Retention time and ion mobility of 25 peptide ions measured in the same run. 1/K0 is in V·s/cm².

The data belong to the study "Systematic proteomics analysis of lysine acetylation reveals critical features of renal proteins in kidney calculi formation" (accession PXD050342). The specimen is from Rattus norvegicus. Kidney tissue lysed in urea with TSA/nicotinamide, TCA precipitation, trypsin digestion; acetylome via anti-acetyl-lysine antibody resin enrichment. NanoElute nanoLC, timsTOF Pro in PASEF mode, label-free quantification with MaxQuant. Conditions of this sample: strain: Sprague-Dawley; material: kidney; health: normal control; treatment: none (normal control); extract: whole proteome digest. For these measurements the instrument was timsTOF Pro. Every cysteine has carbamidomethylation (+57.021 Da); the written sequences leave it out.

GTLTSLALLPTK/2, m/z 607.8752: 65.3 min, 1/K0 0.957
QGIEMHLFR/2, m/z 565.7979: 44.7 min, 1/K0 0.920
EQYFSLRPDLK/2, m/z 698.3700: 46.9 min, 1/K0 1.012
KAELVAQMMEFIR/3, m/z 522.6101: 77.1 min, 1/K0 0.857
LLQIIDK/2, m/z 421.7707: 43.8 min, 1/K0 0.791
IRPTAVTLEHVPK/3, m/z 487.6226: 25.9 min, 1/K0 0.845
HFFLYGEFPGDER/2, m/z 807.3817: 62.2 min, 1/K0 1.092
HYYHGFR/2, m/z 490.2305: 8.4 min, 1/K0 0.874
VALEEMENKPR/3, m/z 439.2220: 18.8 min, 1/K0 0.782
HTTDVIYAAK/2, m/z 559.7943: 14.6 min, 1/K0 0.948
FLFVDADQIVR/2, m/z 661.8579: 74.4 min, 1/K0 0.974
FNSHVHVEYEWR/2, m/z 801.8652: 31.4 min, 1/K0 1.063
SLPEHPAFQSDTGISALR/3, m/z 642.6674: 46.9 min, 1/K0 0.867
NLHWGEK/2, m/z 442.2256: 13.6 min, 1/K0 0.801
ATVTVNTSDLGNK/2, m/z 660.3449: 24.2 min, 1/K0 0.974
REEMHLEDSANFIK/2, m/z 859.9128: 34.8 min, 1/K0 1.093
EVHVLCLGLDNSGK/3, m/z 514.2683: 46.7 min, 1/K0 0.830
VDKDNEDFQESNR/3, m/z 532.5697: 8.4 min, 1/K0 0.816
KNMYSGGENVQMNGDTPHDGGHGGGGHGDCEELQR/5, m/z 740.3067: 16.3 min, 1/K0 0.995
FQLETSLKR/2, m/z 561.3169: 30.3 min, 1/K0 0.910
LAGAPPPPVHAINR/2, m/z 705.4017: 26.6 min, 1/K0 1.013
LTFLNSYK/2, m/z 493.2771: 44.2 min, 1/K0 0.867
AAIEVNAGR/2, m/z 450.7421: 14.8 min, 1/K0 0.800
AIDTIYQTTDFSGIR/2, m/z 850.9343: 60.1 min, 1/K0 1.109
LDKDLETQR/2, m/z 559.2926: 9.0 min, 1/K0 0.917